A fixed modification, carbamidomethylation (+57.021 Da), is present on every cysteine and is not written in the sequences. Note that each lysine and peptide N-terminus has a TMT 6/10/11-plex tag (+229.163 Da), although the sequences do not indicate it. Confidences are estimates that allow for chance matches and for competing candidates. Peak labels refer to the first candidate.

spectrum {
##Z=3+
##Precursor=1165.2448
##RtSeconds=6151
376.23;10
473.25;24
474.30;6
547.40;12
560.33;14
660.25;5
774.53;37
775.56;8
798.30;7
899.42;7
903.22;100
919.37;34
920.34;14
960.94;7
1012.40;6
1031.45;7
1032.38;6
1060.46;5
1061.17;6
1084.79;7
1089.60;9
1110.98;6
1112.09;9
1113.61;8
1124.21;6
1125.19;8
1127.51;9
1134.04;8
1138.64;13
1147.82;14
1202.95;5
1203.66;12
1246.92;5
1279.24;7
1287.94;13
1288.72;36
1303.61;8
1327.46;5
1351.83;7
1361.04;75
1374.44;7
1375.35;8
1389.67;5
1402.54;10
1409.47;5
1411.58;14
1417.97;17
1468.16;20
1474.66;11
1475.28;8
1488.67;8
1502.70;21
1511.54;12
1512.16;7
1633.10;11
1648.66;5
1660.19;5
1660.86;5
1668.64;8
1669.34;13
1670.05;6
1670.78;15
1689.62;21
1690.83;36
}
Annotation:
ion	m/z
y1	376.23
y2	473.25
y2 isotope	474.30
b3	547.40
y3	560.33
b4	660.25
y5	774.53
y5 isotope	775.56
y15²⁺	903.22
b7	919.37
b7 isotope	920.34
y18²⁺	1060.46
y8	1089.60
y19²⁺	1125.19
b19²⁺	1138.64
b20²⁺	1202.95
b21²⁺	1246.92
y21-H2O²⁺	1279.24
y21²⁺	1287.94
b23²⁺	1361.04
b10	1374.44
b24-H2O²⁺ or b24-NH3²⁺	1402.54
b24²⁺	1411.58
y24²⁺ or y11	1417.97
b25²⁺	1468.16
y25²⁺	1474.66
b26-NH3²⁺ or b26-H2O²⁺	1502.70
b26²⁺	1511.54
b13	1689.62
Top candidate: STELGSDYYELSDSRGSAQESLDTISPK
Confidence: 0.99
Elemental formula: C143[13C]8H239N35[15N]2O57
Theoretical neutral mass: 3492.7150 Da
Error: -0.7 ppm
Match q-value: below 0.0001
Protein match: Microtubule-associated protein 2 (Map2, P20357)
Precursor neutral mass: 3492.713 Da

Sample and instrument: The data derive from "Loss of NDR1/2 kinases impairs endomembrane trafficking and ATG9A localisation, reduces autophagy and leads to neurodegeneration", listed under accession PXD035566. The sample comes from Mus musculus. Recorded for this sample: strain: C57BL/6J background; material: hippocampus; time: postnatal day 20; extract: total proteome (phospho-enrichment flow-through), high-pH reversed-phase fraction; tmt mix: 5 control and 5 Ndr1/2 double knockout hippocampi; fraction: high-pH fraction 4. Digest: trypsin. Mass spectrometer Orbitrap Eclipse, fragmentation CID. Expect fragment mass errors of up to 0.5 m/z.